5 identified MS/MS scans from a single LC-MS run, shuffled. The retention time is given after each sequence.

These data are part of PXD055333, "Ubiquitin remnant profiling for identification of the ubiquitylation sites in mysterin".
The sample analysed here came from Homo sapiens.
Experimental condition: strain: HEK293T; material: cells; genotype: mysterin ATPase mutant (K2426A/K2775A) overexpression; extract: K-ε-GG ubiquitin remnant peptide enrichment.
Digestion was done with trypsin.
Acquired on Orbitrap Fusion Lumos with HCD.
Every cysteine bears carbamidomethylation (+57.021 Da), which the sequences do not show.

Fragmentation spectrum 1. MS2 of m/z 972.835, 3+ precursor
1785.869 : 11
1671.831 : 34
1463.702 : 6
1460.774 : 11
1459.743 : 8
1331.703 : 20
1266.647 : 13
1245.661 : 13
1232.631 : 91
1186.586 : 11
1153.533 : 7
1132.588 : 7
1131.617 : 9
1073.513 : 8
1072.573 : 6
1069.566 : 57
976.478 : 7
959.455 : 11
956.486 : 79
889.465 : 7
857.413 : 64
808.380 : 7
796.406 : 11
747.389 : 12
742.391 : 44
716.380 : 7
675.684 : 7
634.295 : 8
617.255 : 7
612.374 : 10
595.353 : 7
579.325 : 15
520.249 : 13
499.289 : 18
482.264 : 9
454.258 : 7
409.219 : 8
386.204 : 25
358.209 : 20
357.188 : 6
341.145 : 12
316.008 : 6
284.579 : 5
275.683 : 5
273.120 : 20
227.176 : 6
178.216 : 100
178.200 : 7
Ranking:
1. ASNLLLNYK[+114.0429]NPDQVYLVDYGLAYR [almost certain]
Fragment assignments:
1785.869 : 11 <y15>
1671.831 : 34 <y14>
1463.702 : 6 <unassigned>
1460.774 : 11 <unassigned>
1459.743 : 8 <y12>
1331.703 : 20 <y11>
1266.647 : 13 <unassigned>
1245.661 : 13 <b10>
1232.631 : 91 <y10>
1186.586 : 11 <unassigned>
1153.533 : 7 <unassigned>
1132.588 : 7 <unassigned>
1131.617 : 9 <b9>
1073.513 : 8 <unassigned>
1072.573 : 6 <unassigned>
1069.566 : 57 <y9>
976.478 : 7 <unassigned>
959.455 : 11 <unassigned>
956.486 : 79 <y8>
889.465 : 7 <b8>
857.413 : 64 <y7>
808.380 : 7 <unassigned>
796.406 : 11 <unassigned>
747.389 : 12 <unassigned>
742.391 : 44 <y6>
716.380 : 7 <unassigned>
675.684 : 7 <unassigned>
634.295 : 8 <internal NYK[+114.0429]N>
617.255 : 7 <unassigned>
612.374 : 10 <b6>
595.353 : 7 <b6-NH3>
579.325 : 15 <y5>
520.249 : 13 <internal NYK[+114.0429]>
499.289 : 18 <b5>
482.264 : 9 <b5-NH3>
454.258 : 7 <unassigned>
409.219 : 8 <y3>
386.204 : 25 <b4>
358.209 : 20 <a4>
357.188 : 6 <internal K[+114.0429]N>
341.145 : 12 <internal PDQ>
316.008 : 6 <unassigned>
284.579 : 5 <unassigned>
275.683 : 5 <unassigned>
273.120 : 20 <b3>
227.176 : 6 <internal LL>
178.216 : 100 <unassigned>
178.200 : 7 <unassigned>
Recorded at 88.9 min

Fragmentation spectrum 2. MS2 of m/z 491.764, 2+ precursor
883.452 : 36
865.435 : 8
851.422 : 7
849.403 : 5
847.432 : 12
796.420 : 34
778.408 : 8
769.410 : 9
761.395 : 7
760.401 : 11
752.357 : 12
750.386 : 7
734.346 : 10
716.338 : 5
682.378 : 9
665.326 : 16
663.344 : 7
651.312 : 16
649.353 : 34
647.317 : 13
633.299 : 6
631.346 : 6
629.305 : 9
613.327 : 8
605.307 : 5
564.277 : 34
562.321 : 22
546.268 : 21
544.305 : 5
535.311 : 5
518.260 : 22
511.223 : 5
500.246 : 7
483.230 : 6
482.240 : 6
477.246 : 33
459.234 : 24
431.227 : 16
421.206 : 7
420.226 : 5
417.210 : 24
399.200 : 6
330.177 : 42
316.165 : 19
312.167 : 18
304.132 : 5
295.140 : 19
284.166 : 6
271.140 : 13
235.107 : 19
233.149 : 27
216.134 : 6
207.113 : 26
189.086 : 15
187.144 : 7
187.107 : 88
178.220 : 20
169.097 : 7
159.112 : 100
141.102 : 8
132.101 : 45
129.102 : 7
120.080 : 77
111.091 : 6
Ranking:
1. VSFSK[+114.0429]STI [almost certain]
Fragment assignments:
883.452 : 36 <y7>
865.435 : 8 <y7-H2O>
851.422 : 7 <b7>
849.403 : 5 <unassigned>
847.432 : 12 <unassigned>
796.420 : 34 <y6>
778.408 : 8 <y6-H2O>
769.410 : 9 <unassigned>
761.395 : 7 <unassigned>
760.401 : 11 <unassigned>
752.357 : 12 <unassigned>
750.386 : 7 <b6>
734.346 : 10 <unassigned>
716.338 : 5 <unassigned>
682.378 : 9 <unassigned>
665.326 : 16 <unassigned>
663.344 : 7 <b5>
651.312 : 16 <unassigned>
649.353 : 34 <y5>
647.317 : 13 <unassigned>
633.299 : 6 <unassigned>
631.346 : 6 <y5-H2O>
629.305 : 9 <unassigned>
613.327 : 8 <unassigned>
605.307 : 5 <unassigned>
564.277 : 34 <internal SFSK[+114.0429]>
562.321 : 22 <y4>
546.268 : 21 <unassigned>
544.305 : 5 <y4-H2O>
535.311 : 5 <unassigned>
518.260 : 22 <unassigned>
511.223 : 5 <unassigned>
500.246 : 7 <unassigned>
483.230 : 6 <unassigned>
482.240 : 6 <unassigned>
477.246 : 33 <internal FSK[+114.0429]>
459.234 : 24 <internal FSK[+114.0429]-H2O>
431.227 : 16 <internal K[+114.0429]ST>
421.206 : 7 <b4>
420.226 : 5 <unassigned>
417.210 : 24 <b7-H2O++>
399.200 : 6 <unassigned>
330.177 : 42 <internal SK[+114.0429]>
316.165 : 19 <b3-H2O>
312.167 : 18 <internal SK[+114.0429]-H2O>
304.132 : 5 <unassigned>
295.140 : 19 <unassigned>
284.166 : 6 <unassigned>
271.140 : 13 <unassigned>
235.107 : 19 <internal SF>
233.149 : 27 <y2>
216.134 : 6 <unassigned>
207.113 : 26 <internal SF-CO>
189.086 : 15 <internal ST>
187.144 : 7 <unassigned>
187.107 : 88 <b2>
178.220 : 20 <unassigned>
169.097 : 7 <b2-H2O>
159.112 : 100 <a2>
141.102 : 8 <unassigned>
132.101 : 45 <y1>
129.102 : 7 <unassigned>
120.080 : 77 <immonium F>
111.091 : 6 <unassigned>
Recorded at 52.3 min

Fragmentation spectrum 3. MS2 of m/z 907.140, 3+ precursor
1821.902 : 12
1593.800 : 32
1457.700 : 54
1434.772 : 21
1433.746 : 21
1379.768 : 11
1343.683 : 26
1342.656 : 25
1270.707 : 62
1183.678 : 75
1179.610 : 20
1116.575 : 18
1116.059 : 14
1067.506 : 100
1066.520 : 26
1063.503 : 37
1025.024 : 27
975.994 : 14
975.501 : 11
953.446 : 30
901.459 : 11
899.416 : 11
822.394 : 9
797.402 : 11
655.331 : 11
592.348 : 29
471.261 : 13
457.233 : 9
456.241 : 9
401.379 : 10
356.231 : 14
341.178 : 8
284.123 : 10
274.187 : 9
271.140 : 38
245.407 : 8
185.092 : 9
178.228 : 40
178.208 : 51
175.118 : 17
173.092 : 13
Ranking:
1. TAIGNTLVQDICYSPDTQK[+114.0429]LLVR [almost certain]
Fragment assignments:
1821.902 : 12 <y14>
1593.800 : 32 <y12>
1457.700 : 54 <unassigned>
1434.772 : 21 <unassigned>
1433.746 : 21 <unassigned>
1379.768 : 11 <unassigned>
1343.683 : 26 <unassigned>
1342.656 : 25 <unassigned>
1270.707 : 62 <y10>
1183.678 : 75 <y9>
1179.610 : 20 <unassigned>
1116.575 : 18 <unassigned>
1116.059 : 14 <unassigned>
1067.506 : 100 <unassigned>
1066.520 : 26 <unassigned>
1063.503 : 37 <unassigned>
1025.024 : 27 <y16++>
975.994 : 14 <unassigned>
975.501 : 11 <y15++>
953.446 : 30 <unassigned>
901.459 : 11 <precursor-NH3+++>
899.416 : 11 <unassigned>
822.394 : 9 <unassigned>
797.402 : 11 <y12++>
655.331 : 11 <unassigned>
592.348 : 29 <y9++>
471.261 : 13 <unassigned>
457.233 : 9 <b5>
456.241 : 9 <internal LVQD>
401.379 : 10 <unassigned>
356.231 : 14 <unassigned>
341.178 : 8 <unassigned>
284.123 : 10 <unassigned>
274.187 : 9 <y2>
271.140 : 38 <unassigned>
245.407 : 8 <unassigned>
185.092 : 9 <unassigned>
178.228 : 40 <unassigned>
178.208 : 51 <unassigned>
175.118 : 17 <y1>
173.092 : 13 <b2>
Recorded at 83.4 min

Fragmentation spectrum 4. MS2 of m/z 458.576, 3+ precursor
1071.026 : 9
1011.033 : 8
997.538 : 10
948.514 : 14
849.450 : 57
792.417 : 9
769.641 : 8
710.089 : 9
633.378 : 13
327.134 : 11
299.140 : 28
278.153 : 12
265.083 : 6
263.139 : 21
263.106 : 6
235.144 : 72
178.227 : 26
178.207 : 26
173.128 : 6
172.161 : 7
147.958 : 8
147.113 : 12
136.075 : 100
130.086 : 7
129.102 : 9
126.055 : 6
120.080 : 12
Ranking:
1. VYYVSEK[+114.0429]IMK [almost certain]
Fragment assignments:
1071.026 : 9 <unassigned>
1011.033 : 8 <unassigned>
997.538 : 10 <unassigned>
948.514 : 14 <y7>
849.450 : 57 <y6>
792.417 : 9 <unassigned>
769.641 : 8 <unassigned>
710.089 : 9 <unassigned>
633.378 : 13 <y4>
327.134 : 11 <internal YY>
299.140 : 28 <internal YY-CO>
278.153 : 12 <y2>
265.083 : 6 <unassigned>
263.139 : 21 <b2>
263.106 : 6 <unassigned>
235.144 : 72 <a2>
178.227 : 26 <unassigned>
178.207 : 26 <unassigned>
173.128 : 6 <unassigned>
172.161 : 7 <unassigned>
147.958 : 8 <unassigned>
147.113 : 12 <y1>
136.075 : 100 <immonium Y>
130.086 : 7 <y1-NH3>
129.102 : 9 <y1-H2O>
126.055 : 6 <unassigned>
120.080 : 12 <unassigned>
Recorded at 53.8 min

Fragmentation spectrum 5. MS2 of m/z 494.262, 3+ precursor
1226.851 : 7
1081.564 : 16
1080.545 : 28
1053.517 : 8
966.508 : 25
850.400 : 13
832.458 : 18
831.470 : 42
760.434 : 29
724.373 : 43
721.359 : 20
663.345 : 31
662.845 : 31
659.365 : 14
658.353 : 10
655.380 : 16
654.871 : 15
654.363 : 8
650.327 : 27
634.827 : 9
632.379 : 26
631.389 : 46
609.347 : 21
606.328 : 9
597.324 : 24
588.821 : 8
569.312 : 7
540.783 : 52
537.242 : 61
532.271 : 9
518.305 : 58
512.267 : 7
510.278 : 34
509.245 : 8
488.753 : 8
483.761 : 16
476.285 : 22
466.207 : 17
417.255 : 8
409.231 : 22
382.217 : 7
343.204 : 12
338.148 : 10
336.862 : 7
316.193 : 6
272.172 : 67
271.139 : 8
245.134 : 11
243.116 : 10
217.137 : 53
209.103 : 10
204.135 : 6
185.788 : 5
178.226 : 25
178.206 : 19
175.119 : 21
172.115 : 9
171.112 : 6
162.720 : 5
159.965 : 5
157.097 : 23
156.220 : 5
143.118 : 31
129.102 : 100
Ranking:
1. GVMINK[+114.0429]DVTHPR [almost certain]
Fragment assignments:
1226.851 : 7 <unassigned>
1081.564 : 16 <unassigned>
1080.545 : 28 <y8>
1053.517 : 8 <unassigned>
966.508 : 25 <y7>
850.400 : 13 <unassigned>
832.458 : 18 <unassigned>
831.470 : 42 <unassigned>
760.434 : 29 <unassigned>
724.373 : 43 <y6>
721.359 : 20 <unassigned>
663.345 : 31 <y10++ isotope>
662.845 : 31 <y10++>
659.365 : 14 <unassigned>
658.353 : 10 <unassigned>
655.380 : 16 <unassigned>
654.871 : 15 <unassigned>
654.363 : 8 <unassigned>
650.327 : 27 <unassigned>
634.827 : 9 <unassigned>
632.379 : 26 <unassigned>
631.389 : 46 <unassigned>
609.347 : 21 <y5>
606.328 : 9 <unassigned>
597.324 : 24 <y9++>
588.821 : 8 <unassigned>
569.312 : 7 <unassigned>
540.783 : 52 <y8++>
537.242 : 61 <unassigned>
532.271 : 9 <y8-NH3++>
518.305 : 58 <unassigned>
512.267 : 7 <unassigned>
510.278 : 34 <y4>
509.245 : 8 <unassigned>
488.753 : 8 <unassigned>
483.761 : 16 <y7++>
476.285 : 22 <unassigned>
466.207 : 17 <unassigned>
417.255 : 8 <unassigned>
409.231 : 22 <y3>
382.217 : 7 <unassigned>
343.204 : 12 <unassigned>
338.148 : 10 <unassigned>
336.862 : 7 <unassigned>
316.193 : 6 <unassigned>
272.172 : 67 <y2>
271.139 : 8 <unassigned>
245.134 : 11 <unassigned>
243.116 : 10 <unassigned>
217.137 : 53 <unassigned>
209.103 : 10 <unassigned>
204.135 : 6 <unassigned>
185.788 : 5 <unassigned>
178.226 : 25 <unassigned>
178.206 : 19 <unassigned>
175.119 : 21 <y1>
172.115 : 9 <unassigned>
171.112 : 6 <unassigned>
162.720 : 5 <unassigned>
159.965 : 5 <unassigned>
157.097 : 23 <b2>
156.220 : 5 <unassigned>
143.118 : 31 <unassigned>
129.102 : 100 <a2>
Recorded at 43.2 min